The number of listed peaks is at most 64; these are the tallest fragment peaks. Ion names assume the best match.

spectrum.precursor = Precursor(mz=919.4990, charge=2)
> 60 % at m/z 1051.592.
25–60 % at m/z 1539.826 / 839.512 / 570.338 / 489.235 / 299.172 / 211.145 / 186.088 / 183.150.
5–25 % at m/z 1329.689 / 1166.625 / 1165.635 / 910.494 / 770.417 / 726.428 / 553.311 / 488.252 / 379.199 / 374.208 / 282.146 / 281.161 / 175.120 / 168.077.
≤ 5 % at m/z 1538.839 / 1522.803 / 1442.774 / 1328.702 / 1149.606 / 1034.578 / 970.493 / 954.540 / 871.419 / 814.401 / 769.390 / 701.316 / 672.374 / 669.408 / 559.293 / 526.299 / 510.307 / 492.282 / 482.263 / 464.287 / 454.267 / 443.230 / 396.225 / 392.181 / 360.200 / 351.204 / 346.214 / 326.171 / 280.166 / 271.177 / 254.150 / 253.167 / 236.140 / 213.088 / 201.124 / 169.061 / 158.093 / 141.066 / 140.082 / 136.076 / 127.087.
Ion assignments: y10 (1051.592), y14 (1539.826), y5 (570.338), b3 (299.172), internal PLYN(deam) (489.235), y8 (839.512), internal IP-CO (183.150), internal IP (211.145), b2 (186.088), y11 (1166.625), y12 (1329.689), y7 (726.428), b3-NH3 (282.146), b2-H2O (168.077), y14++ (770.417), internal PLY (374.208), b4-NH3 (379.199), y1 (175.120), b3-H2O (281.161), y5-NH3 (553.311), prec-H2O++ (910.494), y9 (954.540), b2-NH3 (169.061), a2 (158.093), y13 (1442.774), Imm-Y (136.076), internal GVP (254.150), b7-H2O (769.390), a3 (271.177), y3 (360.200), b4 (396.225), b5-NH3 (492.282), y6 (669.408), internal N(deam)P (213.088), internal PLYN(deam)PD (701.316), internal PDI (326.171), y10++ (526.299), internal PDIGV (482.263), internal LYN(deam) (392.181), b6 (672.374), y14-NH3 (1522.803)
Top candidate: QGIPLYN(deam)PDIGVPLGQR, probability 99%
Molecular formula: C83H132N22O25
Monoisotopic mass: 1836.9734 Da
Precursor mass error: +5.5 ppm
Backbone bonds with an ion: 13 of 16
Observed mass: 1836.983 Da
Order not fixed by the main ion series: Q1-G2, P13-L14, G15-Q16

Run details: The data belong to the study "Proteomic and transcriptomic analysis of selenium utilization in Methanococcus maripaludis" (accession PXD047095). The sample was prepared from Methanococcus maripaludis. The sample: strain: JJ (DSM 2067); genome: CP026606; material: cells; medium: McSe medium. Peptides were generated by digestion with trypsin. Mass spectrometer Q Exactive, fragmentation HCD.